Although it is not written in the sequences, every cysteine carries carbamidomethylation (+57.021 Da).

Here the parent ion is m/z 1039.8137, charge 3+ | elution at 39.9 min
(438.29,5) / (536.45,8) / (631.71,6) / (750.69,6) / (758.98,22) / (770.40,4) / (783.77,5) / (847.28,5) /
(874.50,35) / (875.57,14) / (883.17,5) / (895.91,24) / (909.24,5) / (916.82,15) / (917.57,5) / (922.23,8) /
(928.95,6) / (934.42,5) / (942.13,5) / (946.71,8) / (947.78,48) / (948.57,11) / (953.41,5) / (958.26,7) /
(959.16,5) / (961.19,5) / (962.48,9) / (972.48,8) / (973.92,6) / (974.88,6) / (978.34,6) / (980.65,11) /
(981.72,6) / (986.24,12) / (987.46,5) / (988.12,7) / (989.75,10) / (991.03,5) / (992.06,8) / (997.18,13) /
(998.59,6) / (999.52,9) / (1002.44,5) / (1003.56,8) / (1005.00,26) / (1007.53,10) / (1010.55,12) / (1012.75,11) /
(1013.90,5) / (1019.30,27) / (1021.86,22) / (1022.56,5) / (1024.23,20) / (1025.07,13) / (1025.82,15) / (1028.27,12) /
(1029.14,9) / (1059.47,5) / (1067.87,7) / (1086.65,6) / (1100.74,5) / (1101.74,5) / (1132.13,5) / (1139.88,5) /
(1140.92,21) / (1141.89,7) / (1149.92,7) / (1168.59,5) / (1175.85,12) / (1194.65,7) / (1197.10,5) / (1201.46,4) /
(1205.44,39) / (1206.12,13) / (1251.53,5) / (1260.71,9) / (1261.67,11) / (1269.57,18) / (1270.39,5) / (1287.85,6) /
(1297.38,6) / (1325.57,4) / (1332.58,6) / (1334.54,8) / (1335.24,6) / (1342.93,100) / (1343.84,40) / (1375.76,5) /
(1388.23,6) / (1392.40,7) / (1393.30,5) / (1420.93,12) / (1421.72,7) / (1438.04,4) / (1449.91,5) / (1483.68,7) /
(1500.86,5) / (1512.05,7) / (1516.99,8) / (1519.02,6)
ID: YNGVFQECCQAEDKGACLLPKIETMR, confident
Mods: only the fixed ones
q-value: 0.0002
Protein match: Albumin (ALB, P02769)
Location: 184-209
Measured neutral mass: 3116.419 Da
Stretches of unproven order: Y1-N2, F5-Q6, A11-D13, K14-A16, P20-R26
Assignments: 1342.93 (y22++); 947.78 (y24+++); 1205.44 (y20++); 874.50 (y7); 758.98 (y13++); 1140.92 (y19++); 1269.57 (y21++ or b10-NH3); 916.82 (y16++); 875.57 (y7 13C); 1420.93 (y24++); 980.65 (y17++); 1260.71 (y10); 1516.99 (y13); 1392.40 (y23++); 998.59 (b8); 1100.74 (y9)

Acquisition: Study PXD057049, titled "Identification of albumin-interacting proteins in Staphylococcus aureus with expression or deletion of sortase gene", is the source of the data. The sample derives from Staphylococcus aureus. The study examines how Staphylococcus aureus forms biofilms in vivo, where albumin is a major matrix component. Proteins from wild-type and sortase A (srtA) deletion mutant cell extracts were pulled down with albumin-conjugated beads, in triplicate, to find cell wall proteins that bind albumin. Sample conditions: genotype: srtA deletion; treatment: albumin bait; extract: albumin pull-down. Protein cleavage by trypsin. How were the spectra acquired? On LTQ Orbitrap Elite, using CID. Low-resolution MS/MS; allow 0.5 m/z on fragment masses.